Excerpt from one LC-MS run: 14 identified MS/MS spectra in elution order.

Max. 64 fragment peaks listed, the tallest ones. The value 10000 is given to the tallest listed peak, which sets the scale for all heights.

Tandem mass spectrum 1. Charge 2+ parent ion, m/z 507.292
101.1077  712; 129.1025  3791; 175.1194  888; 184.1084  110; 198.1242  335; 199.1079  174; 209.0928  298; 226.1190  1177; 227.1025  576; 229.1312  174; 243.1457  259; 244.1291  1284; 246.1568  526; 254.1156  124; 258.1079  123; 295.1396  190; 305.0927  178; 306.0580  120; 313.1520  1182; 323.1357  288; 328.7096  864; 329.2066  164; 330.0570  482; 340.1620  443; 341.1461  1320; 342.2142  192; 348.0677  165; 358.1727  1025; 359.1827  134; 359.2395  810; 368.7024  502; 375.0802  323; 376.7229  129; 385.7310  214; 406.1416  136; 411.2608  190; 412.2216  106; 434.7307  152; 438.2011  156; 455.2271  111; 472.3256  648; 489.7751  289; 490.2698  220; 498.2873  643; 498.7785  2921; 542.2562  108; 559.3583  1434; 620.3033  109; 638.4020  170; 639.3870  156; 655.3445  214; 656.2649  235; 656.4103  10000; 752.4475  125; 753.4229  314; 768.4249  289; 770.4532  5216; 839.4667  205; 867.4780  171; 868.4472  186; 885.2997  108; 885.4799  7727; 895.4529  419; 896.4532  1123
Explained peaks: 175.12 [y1] | 246.16 [y2] | 359.24 [y3] | 472.33 [y4] | 559.36 [y5] | 656.41 [y6] | 328.71 [y6^2+] | 770.45 [y7] | 385.73 [y7^2+] | 885.48 [y8] | 244.13 [b2] | 358.17 [b3] | 455.23 [b4] | 542.26 [b5] | 655.34 [b6] | 768.42 [b7] | 839.47 [b8] | 229.13 [y2-NH3] | 342.21 [y3-NH3] | 638.40 [y6-H2O] | 639.39 [y6-NH3] | 752.45 [y7-H2O] | 753.42 [y7-NH3] | 376.72 [y7-H2O^2+] | 867.48 [y8-H2O] | 868.45 [y8-NH3] | 434.73 [y8-NH3^2+] | 226.12 [b2-H2O] | 227.10 [b2-NH3] | 340.16 [b3-H2O] | 341.15 [b3-NH3] | 438.20 [b4-NH3] | 101.11 [a1] | 498.29 [prec-H2O^2+] | 498.78 [prec-NH3^2+] | 411.26 [int. PSII] | 412.22 [int. NPSI]
Plausible peptides:
1) KDNPSIIAR [99%]
Modifications: none | Protein match: Adenylosuccinate synthetase (purA, Q6LXC0)

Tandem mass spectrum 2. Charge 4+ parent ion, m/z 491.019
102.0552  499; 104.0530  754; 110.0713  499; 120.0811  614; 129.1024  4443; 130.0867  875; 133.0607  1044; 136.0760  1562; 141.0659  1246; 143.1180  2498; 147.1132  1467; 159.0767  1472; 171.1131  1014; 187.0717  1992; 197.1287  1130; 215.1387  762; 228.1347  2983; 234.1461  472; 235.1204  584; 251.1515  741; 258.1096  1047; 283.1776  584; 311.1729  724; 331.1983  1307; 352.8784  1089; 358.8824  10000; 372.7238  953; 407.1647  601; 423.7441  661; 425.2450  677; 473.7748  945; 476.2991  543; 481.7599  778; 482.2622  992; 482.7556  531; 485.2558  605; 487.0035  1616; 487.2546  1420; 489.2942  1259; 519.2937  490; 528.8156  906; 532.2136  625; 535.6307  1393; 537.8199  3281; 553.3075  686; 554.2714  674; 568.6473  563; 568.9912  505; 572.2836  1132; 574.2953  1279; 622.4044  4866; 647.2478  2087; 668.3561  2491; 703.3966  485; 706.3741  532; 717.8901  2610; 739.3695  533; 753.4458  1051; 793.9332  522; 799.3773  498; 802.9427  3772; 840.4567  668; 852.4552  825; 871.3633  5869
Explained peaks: 147.11 [y1] | 703.40 [y6] | 840.46 [y7] | 553.31 [y9^2+] | 668.36 [y11^2+] | 717.89 [y12^2+] | 802.94 [y14^2+] | 535.63 [y14^3+] | 187.07 [b2] | 258.11 [b3] | 129.10 [y1-H2O] | 130.09 [y1-NH3] | 793.93 [y14-H2O^2+] | 159.08 [a2] | 228.13 [int. AVG] | 102.06 [E immonium] | 110.07 [H immonium]
Plausible peptides:
1) ADAVGLVTEHKHLEEKGK [99%]
Modifications: none | Protein match: FeMo cofactor biosynthesis protein NifB (MMP0658, Q6LZH0)

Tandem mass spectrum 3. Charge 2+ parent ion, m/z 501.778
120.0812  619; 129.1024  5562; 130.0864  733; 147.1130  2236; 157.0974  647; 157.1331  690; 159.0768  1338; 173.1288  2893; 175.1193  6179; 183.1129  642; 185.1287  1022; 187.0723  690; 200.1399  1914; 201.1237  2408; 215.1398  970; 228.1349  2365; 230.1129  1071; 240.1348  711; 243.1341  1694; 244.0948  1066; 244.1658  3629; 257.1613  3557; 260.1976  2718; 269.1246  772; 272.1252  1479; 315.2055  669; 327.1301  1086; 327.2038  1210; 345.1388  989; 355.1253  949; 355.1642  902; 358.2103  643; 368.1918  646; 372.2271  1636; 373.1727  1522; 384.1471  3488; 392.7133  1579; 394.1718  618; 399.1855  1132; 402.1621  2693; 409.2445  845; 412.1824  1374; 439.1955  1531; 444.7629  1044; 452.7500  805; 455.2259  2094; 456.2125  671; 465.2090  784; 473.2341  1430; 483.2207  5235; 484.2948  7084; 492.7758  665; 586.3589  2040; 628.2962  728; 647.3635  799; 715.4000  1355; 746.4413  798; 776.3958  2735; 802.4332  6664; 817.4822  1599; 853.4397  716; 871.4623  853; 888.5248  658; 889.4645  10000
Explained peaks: 147.11 [y1] | 244.17 [y2] | 315.21 [y3] | 372.23 [y4] | 586.36 [y6] | 715.40 [y7] | 802.43 [y8] | 889.46 [y9] | 201.12 [b2] | 129.10 [y1-H2O] | 130.09 [y1-NH3] | 392.71 [y8-H2O^2+] | 871.46 [y9-H2O] | 183.11 [b2-H2O] | 399.19 [b4-H2O] | 173.13 [a2] | 492.78 [prec-H2O^2+]
Plausible peptides:
1) ISSETIGAPK [99%]
Modifications: none | Protein match: Threonine--tRNA ligase (thrS, Q6M057)

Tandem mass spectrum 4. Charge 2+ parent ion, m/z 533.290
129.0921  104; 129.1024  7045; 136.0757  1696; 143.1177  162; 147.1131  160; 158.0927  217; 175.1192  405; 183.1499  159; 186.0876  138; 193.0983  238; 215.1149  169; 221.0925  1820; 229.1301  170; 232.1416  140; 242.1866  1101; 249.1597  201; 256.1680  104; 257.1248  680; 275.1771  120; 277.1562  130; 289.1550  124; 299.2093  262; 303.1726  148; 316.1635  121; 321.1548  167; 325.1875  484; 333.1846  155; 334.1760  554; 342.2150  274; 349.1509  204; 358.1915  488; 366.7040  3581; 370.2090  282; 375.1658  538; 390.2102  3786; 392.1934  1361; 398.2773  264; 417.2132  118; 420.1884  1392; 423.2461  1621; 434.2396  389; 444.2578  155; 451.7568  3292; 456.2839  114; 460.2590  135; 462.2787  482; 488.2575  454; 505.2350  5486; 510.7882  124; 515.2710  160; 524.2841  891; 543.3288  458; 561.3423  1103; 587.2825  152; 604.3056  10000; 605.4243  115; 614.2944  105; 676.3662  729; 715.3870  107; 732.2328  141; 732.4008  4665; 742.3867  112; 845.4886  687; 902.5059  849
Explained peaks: 175.12 [y1] | 232.14 [y2] | 333.18 [y3] | 390.21 [y4] | 505.24 [y5] | 604.31 [y6] | 732.40 [y7] | 366.70 [y7^2+] | 845.49 [y8] | 423.25 [y8^2+] | 902.51 [y9] | 451.76 [y9^2+] | 221.09 [b2] | 334.18 [b3] | 561.34 [b5] | 676.37 [b6] | 158.09 [y1-NH3] | 215.11 [y2-NH3] | 587.28 [y6-NH3] | 316.16 [b3-H2O] | 444.26 [b4-H2O] | 543.33 [b5-H2O] | 358.19 [b7-H2O^2+] | 193.10 [a2] | 524.28 [prec-H2O^2+] | 242.19 [int. LK] | 299.21 [int. GLK] | 398.28 [int. GLKV] | 456.28 [int. LKVD] | 136.08 [Y immonium]
Plausible peptides:
1) YGLKVDGTGR [99%]
Modifications: none | Protein match: Anaerobic Ribonucleoside-triphosphate reductase (nrdD, Q6M0P2)

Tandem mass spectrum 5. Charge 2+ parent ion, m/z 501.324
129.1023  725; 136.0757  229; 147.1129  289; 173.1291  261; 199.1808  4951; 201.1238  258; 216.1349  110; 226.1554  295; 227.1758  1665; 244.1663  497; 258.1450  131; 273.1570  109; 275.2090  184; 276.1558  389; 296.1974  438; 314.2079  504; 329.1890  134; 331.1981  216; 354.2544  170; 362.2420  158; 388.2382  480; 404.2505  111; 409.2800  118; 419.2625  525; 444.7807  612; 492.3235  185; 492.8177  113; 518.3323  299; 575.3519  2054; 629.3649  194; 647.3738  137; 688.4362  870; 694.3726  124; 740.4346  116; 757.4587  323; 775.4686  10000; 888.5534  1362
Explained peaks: 147.11 [y1] | 275.21 [y2] | 362.24 [y3] | 419.26 [y4] | 518.33 [y5] | 575.35 [y6] | 688.44 [y7] | 775.47 [y8] | 388.24 [y8^2+] | 888.55 [y9] | 444.78 [y9^2+] | 227.18 [b2] | 314.21 [b3] | 129.10 [y1-H2O] | 757.46 [y8-H2O] | 296.20 [b3-H2O] | 409.28 [b4-H2O] | 199.18 [a2] | 173.13 [int. IS-CO] | 201.12 [int. IS] | 216.13 [int. SK] | 258.15 [int. SLG] | 273.16 [int. GSK]
Plausible peptides:
1) IISLGVGSKK [99%]
Modifications: none | Protein match: Translation initiation factor 2 subunit gamma (eif2g, Q6LXY6)

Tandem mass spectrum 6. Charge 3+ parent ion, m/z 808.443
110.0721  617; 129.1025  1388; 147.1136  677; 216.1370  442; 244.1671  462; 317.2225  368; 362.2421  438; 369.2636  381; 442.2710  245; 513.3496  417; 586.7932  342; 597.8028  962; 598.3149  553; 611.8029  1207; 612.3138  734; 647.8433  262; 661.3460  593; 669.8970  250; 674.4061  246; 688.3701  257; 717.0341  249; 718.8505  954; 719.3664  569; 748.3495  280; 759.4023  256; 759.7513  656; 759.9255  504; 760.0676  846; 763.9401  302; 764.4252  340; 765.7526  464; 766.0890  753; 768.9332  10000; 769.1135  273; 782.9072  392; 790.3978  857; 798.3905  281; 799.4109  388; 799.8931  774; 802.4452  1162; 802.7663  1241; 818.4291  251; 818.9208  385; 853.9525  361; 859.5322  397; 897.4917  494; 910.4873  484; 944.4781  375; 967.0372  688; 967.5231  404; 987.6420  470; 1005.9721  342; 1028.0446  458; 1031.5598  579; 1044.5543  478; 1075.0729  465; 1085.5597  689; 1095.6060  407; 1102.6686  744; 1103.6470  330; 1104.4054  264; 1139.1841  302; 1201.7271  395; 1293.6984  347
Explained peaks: 147.11 [y1] | 362.24 [y3] | 859.53 [y8] | 987.64 [y9] | 1102.67 [y10] | 1201.73 [y11] | 669.90 [y12^2+] | 763.94 [y14^2+] | 1028.04 [y19^2+] | 369.26 [b3] | 897.49 [b8] | 1085.56 [b10] | 611.80 [b11^2+] | 661.35 [b12^2+] | 718.85 [b13^2+] | 782.91 [b14^2+] | 818.43 [b15^2+] | 853.95 [b16^2+] | 910.49 [b17^2+] | 967.04 [b18^2+] | 1031.56 [b19^2+] | 1075.07 [b20^2+] | 129.10 [y1-H2O] | 802.45 [prec-H2O^3+] | 802.77 [prec-NH3^3+] | 110.07 [H immonium]
Plausible peptides:
1) VLRPSQSEMGHVDKAALLESKK [99%]
Modifications: none | Protein match: Glutamyl-tRNA(Gln) amidotransferase subunit E (gatE, Q6LXT2)

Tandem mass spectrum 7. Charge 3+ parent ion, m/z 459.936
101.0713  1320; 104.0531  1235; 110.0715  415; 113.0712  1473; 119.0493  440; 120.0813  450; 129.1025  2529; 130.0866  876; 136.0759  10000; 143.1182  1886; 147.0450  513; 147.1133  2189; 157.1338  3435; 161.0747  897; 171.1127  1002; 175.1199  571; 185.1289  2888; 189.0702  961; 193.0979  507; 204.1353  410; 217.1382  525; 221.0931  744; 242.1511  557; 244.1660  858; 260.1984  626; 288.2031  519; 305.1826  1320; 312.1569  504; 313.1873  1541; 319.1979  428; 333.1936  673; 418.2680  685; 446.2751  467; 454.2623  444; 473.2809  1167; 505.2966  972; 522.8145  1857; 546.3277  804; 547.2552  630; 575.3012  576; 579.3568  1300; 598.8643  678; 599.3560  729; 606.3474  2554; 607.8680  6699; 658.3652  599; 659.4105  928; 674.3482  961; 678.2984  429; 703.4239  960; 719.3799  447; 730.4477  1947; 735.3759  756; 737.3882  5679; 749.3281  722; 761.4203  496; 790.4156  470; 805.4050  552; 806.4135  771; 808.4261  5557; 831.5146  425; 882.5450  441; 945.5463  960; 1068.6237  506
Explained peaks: 147.11 [y1] | 333.19 [y2] | 446.28 [y3] | 831.51 [y6] | 945.55 [y7] | 473.28 [y7^2+] | 522.81 [y8^2+] | 579.36 [y9^2+] | 607.87 [y10^2+] | 221.09 [b2] | 129.10 [y1-H2O] | 130.09 [y1-NH3] | 598.86 [y10-H2O^2+] | 599.36 [y10-NH3^2+] | 193.10 [a2] | 454.26 [prec-NH3^3+] | 136.08 [Y immonium]
Plausible peptides:
1) YGLVNKKELWK [99%]
Modifications: none | Protein match: Small ribosomal subunit protein uS4 (rps4, Q6LXN0)

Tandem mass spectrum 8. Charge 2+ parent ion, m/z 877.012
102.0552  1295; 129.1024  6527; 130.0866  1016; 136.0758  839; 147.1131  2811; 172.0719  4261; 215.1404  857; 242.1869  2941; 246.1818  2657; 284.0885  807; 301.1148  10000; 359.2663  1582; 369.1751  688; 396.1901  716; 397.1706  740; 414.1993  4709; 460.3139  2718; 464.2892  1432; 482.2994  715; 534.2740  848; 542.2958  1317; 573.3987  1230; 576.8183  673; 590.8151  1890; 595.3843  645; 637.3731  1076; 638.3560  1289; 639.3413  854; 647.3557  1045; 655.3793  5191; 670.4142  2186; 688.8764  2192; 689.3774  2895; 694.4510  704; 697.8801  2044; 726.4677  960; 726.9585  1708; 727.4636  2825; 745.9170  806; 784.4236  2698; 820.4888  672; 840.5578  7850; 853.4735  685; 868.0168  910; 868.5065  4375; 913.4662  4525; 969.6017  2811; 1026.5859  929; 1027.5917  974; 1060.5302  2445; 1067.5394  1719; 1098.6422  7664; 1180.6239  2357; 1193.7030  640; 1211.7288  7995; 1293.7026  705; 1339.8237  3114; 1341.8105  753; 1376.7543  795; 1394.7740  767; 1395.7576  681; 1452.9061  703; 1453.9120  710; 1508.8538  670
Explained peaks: 147.11 [y1] | 246.18 [y2] | 359.27 [y3] | 460.31 [y4] | 573.40 [y5] | 840.56 [y8] | 969.60 [y9] | 1098.64 [y10] | 1211.73 [y11] | 1339.82 [y12] | 670.41 [y12^2+] | 1452.91 [y13] | 726.96 [y13^2+] | 172.07 [b2] | 301.11 [b3] | 414.20 [b4] | 542.30 [b5] | 655.38 [b6] | 784.42 [b7] | 913.47 [b8] | 1067.54 [b10] | 534.27 [b10^2+] | 1180.62 [b11] | 590.82 [b11^2+] | 1293.70 [b12] | 647.36 [b12^2+] | 697.88 [b13^2+] | 129.10 [y1-H2O] | 130.09 [y1-NH3] | 284.09 [b3-NH3] | 396.19 [b4-H2O] | 397.17 [b4-NH3] | 637.37 [b6-H2O] | 638.36 [b6-NH3] | 1376.75 [b13-H2O] | 688.88 [b13-H2O^2+] | 745.92 [b14-NH3^2+] | 215.14 [int. LT] | 242.19 [int. LK] | 482.30 [int. PGLLT] | 595.38 [int. PGLLTL] | 102.06 [E immonium] | 689.38 [b13-H2O^2+ isotope] | 727.46 [y13^2+ isotope] | 1453.91 [y13 isotope]
Plausible peptides:
1) NGELKIEEPGLLTLVK [99%]
Modifications: none | Protein match: UDP-N-acetyl-D-mannosamine dehydrogenase (wecC, Q6LZC3)

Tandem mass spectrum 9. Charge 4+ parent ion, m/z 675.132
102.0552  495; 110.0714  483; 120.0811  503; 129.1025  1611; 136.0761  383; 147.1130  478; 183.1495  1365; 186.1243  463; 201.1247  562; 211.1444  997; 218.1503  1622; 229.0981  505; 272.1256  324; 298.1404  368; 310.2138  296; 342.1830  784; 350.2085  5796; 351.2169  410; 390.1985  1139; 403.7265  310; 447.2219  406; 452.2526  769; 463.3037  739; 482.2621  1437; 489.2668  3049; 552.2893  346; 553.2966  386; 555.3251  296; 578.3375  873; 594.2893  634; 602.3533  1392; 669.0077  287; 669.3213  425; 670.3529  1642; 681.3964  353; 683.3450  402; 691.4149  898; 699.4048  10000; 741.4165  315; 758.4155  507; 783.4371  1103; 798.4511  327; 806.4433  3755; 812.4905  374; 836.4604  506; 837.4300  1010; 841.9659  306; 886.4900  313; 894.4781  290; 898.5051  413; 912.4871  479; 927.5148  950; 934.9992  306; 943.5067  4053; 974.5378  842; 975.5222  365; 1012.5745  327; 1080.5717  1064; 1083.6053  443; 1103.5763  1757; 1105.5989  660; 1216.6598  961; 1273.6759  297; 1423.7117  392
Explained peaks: 147.11 [y1] | 218.15 [y2] | 390.20 [y4] | 489.27 [y5] | 602.35 [y6] | 699.40 [y7] | 350.21 [y7^2+] | 812.49 [y8] | 927.51 [y9] | 1083.61 [y11] | 741.42 [y15^2+] | 783.44 [y23^3+] | 463.30 [b4] | 578.34 [b5] | 691.41 [b6] | 806.44 [b7] | 403.73 [b7^2+] | 452.25 [b8^2+] | 974.54 [b9] | 1103.58 [b10] | 552.29 [b10^2+] | 1216.66 [b11] | 1273.68 [b12] | 758.42 [b14^2+] | 836.46 [b16^2+] | 943.51 [b18^2+] | 129.10 [y1-H2O] | 201.12 [y2-NH3] | 681.40 [y7-H2O] | 935.00 [b18-NH3^2+] | 183.15 [int. IP-CO] | 186.12 [int. GK] | 211.14 [int. IP] | 272.13 [int. GVD] | 298.14 [int. PAE] | 310.21 [int. PIV] | 482.26 [int. PIVGD] | 553.30 [int. PIVGDA] | 102.06 [E immonium] | 110.07 [H immonium]
Plausible peptides:
1) VIHIDIDPAEIGKNVGVDIPIVGDAK [99%]
Modifications: none | Protein match: Acetolactate synthase (ilvB, Q6LZH8)

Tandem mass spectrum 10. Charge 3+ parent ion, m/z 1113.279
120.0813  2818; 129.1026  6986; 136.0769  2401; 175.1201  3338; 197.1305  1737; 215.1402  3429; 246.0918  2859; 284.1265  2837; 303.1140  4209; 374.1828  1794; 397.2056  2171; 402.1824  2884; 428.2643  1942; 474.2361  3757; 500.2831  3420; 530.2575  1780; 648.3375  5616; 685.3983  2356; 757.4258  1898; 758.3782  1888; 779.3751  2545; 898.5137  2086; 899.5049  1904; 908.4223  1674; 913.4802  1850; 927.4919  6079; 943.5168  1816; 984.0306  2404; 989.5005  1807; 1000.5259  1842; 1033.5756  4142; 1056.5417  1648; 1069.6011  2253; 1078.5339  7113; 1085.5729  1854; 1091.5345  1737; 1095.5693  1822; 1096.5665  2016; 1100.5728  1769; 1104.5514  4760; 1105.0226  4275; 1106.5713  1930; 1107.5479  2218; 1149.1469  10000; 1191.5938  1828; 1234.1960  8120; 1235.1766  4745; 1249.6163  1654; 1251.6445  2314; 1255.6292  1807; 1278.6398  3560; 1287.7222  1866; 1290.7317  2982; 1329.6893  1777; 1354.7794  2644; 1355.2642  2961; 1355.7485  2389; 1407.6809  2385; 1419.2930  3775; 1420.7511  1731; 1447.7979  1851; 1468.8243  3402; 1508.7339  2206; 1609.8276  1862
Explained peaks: 175.12 [y1] | 474.24 [y4] | 927.49 [y8] | 1149.15 [y20^2+] | 1234.20 [y22^2+] | 1290.73 [y23^2+] | 1354.78 [y24^2+] | 1419.29 [y25^2+] | 1468.82 [y26^2+] | 246.09 [b2] | 303.11 [b3] | 402.18 [b4] | 1056.54 [y9-H2O] | 120.08 [F immonium]
Plausible peptides:
1) NMGVVEQIGIPAPLLSRFDLIFPLKDSPDR [90%]
Modifications: none | Protein match: MCM family related protein (MMP1024, Q6LYG7)
Likely interfering peptide: TILYNLTESIGLEMPGEFAK (2+), giving 215.14 [b2] | 648.34 [y6] | 779.38 [y7] | 908.42 [y8] | 1078.53 [y10] | 1278.64 [y12] | 1508.73 [y14]

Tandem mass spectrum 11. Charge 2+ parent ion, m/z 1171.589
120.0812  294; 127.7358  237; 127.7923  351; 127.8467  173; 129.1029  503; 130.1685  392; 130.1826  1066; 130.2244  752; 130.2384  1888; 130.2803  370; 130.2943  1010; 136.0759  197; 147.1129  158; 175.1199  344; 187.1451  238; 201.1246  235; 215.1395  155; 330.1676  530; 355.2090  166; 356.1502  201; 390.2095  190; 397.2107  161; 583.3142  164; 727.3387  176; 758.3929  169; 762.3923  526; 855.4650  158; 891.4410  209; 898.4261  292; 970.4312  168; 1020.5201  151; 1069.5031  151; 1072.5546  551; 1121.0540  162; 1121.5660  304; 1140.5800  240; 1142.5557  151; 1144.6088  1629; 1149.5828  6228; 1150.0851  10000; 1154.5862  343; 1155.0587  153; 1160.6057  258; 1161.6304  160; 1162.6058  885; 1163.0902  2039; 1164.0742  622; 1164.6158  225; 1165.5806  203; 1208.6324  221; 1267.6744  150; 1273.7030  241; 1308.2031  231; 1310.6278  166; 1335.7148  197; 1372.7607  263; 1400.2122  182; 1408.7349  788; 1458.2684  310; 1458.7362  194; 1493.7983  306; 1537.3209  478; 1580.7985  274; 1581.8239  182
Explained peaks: 175.12 [y1] | 390.21 [y4] | 762.39 [y7] | 891.44 [y8] | 1160.61 [y11] | 1273.70 [y12] | 1372.76 [y13] | 1072.55 [y19^2+] | 1121.05 [y20^2+] | 355.21 [b3] | 727.34 [b6] | 970.43 [b8] | 1069.50 [b9] | 1580.80 [b14] | 1162.61 [prec-H2O^2+] | 1163.09 [prec-NH3^2+]
Plausible peptides:
1) TPRENENEVLGVIEQMLGASR [90%]
Modifications: none | Protein match: Translation initiation factor 1A (eif1a, Q6LZM1)

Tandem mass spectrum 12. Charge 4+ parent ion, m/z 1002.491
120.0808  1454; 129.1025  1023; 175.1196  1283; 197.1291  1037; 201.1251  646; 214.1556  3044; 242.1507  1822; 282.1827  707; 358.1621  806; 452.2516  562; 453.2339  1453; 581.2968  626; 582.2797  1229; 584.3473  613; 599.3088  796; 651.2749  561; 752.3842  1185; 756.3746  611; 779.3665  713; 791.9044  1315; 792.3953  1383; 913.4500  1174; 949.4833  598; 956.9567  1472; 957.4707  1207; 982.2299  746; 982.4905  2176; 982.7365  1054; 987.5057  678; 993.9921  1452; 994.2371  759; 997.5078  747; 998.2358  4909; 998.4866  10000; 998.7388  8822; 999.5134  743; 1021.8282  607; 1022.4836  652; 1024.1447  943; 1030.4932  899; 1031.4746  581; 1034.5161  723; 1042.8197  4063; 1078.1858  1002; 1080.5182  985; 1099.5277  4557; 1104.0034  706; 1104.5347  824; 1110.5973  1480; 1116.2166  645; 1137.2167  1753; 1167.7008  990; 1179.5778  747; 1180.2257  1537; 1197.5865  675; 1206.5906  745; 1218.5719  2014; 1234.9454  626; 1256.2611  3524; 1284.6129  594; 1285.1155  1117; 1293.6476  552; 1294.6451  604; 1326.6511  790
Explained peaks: 175.12 [y1] | 651.27 [y5] | 779.37 [y6] | 949.48 [y8] | 1179.58 [y10] | 1326.65 [y11] | 756.37 [y13^2+] | 791.90 [y14^2+] | 913.45 [y17^2+] | 956.96 [y18^2+] | 1030.49 [y19^2+] | 1104.00 [y20^2+] | 453.23 [b4] | 582.28 [b5] | 752.38 [b7] | 197.13 [a2] | 998.24 [prec-NH3^4+] | 358.16 [int. LDE] | 120.08 [F immonium] | 998.49 [prec-NH3^4+ isotope] | 998.74 [prec-NH3^4+ 2nd isotope]
Plausible peptides:
1) [-17.0265]-QILDELGIGGERLEM[+15.9949]FFM[+15.9949]SGADAGKFTEAVKEMTDR [90%]
Modifications: cyclisation to pyroglutamate on the N-terminus, oxidation on M15 and oxidation on M18 | Protein match: F420-non-reducing hydrogenase vhu iron-sulfur subunit D (vhuD, Q6LWL3)

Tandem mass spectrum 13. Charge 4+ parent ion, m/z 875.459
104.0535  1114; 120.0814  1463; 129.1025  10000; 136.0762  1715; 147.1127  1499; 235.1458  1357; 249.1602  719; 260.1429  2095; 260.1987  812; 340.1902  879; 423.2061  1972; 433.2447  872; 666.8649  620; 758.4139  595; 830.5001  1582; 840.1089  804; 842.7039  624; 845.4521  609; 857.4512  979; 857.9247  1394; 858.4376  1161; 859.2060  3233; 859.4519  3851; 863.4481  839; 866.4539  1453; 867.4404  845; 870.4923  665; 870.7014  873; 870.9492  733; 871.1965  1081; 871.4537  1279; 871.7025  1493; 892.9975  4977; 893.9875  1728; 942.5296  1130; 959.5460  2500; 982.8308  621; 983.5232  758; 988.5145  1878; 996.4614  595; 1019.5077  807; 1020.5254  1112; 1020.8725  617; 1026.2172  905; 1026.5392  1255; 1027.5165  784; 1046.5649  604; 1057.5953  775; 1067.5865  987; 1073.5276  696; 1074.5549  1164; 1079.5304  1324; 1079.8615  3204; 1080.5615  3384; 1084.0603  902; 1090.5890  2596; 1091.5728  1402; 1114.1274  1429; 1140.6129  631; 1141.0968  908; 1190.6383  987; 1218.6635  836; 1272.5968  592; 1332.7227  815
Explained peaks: 147.11 [y1] | 260.20 [y2] | 830.50 [y8] | 959.55 [y9] | 1090.59 [y10] | 1218.66 [y11] | 1332.72 [y12] | 666.86 [y12^2+] | 893.00 [y16^2+] | 942.53 [y17^2+] | 1114.13 [y20^2+] | 1020.87 [y27^3+] | 1272.60 [b10] | 857.92 [b14^2+] | 1027.52 [b17^2+] | 1084.06 [b18^2+] | 1141.10 [b19^2+] | 1080.56 [b28^3+] | 129.10 [y1-H2O] | 870.95 [prec-H2O^4+] | 871.20 [prec-NH3^4+] | 340.19 [int. PEI] | 104.05 [M immonium] | 120.08 [F immonium] | 136.08 [Y immonium] | 871.45 [prec-NH3^4+ isotope] | 871.70 [prec-NH3^4+ 2nd isotope]
Plausible peptides:
1) M[+15.9949]KYLTDDEFINTKVPEIINKMESELGALIK [90%]
Modifications: oxidation on M1 | Protein match: A-type ATP synthase subunit A (atpA, Q6LYE7)

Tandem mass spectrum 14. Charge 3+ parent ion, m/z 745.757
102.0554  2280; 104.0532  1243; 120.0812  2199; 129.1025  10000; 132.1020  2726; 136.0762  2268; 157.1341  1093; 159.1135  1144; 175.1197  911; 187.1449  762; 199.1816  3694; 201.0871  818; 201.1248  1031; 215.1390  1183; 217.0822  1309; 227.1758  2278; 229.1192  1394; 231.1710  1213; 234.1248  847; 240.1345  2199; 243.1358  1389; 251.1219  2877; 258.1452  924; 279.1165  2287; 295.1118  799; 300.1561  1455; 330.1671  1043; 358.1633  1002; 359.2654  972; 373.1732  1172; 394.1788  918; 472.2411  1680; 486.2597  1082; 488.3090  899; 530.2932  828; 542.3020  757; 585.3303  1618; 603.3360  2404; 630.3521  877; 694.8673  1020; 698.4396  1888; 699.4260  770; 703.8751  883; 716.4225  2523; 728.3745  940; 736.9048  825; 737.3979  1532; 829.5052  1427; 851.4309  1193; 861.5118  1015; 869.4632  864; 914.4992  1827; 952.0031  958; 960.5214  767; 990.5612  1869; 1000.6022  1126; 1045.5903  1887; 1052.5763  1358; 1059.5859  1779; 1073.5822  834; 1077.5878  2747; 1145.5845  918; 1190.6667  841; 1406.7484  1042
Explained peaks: 132.10 [y1] | 231.17 [y2] | 359.27 [y3] | 488.31 [y4] | 603.34 [y5] | 716.42 [y6] | 829.51 [y7] | 1045.59 [y9] | 227.18 [b2] | 698.44 [b6] | 861.51 [b7] | 990.56 [b8] | 1077.59 [b9] | 1190.67 [b10] | 1406.75 [b12] | 703.88 [b12^2+] | 1052.58 [b18^2+] | 585.33 [y5-H2O] | 1059.59 [b9-H2O] | 530.29 [b9-H2O^2+] | 630.35 [b11-H2O^2+] | 694.87 [b12-H2O^2+] | 199.18 [a2] | 187.14 [int. LT-CO] | 201.12 [int. SI] | 215.14 [int. LT] | 217.08 [int. ES] | 229.12 [int. LD] | 240.13 [int. EK-H2O] | 243.14 [int. EL] | 258.15 [int. EK] | 330.17 [int. ESI] | 358.16 [int. LDE] | 373.17 [int. DEK] | 472.24 [int. DEKV] | 486.26 [int. LDEK] | 102.06 [E immonium] | 136.08 [Y immonium]
Plausible peptides:
1) LLTEKIYESISELLDEKVL [99%]
Modifications: none | Protein match: Adenosylmethionine-8-amino-7-oxononanoate aminotransferase (bioA, Q6LYX0)

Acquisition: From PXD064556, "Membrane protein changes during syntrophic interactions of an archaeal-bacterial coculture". Species in the dataset: Nitratidesulfovibrio vulgaris str. Hildenborough and Methanococcus maripaludis S2. Recorded for this sample: treatment: monoculture; material: whole cells; medium: CCMA medium, anaerobic, 37 °C; time: stationary phase. Proteins were proteolysed with trypsin. The instrument in this experiment was Orbitrap Exploris 480; ions were fragmented by HCD.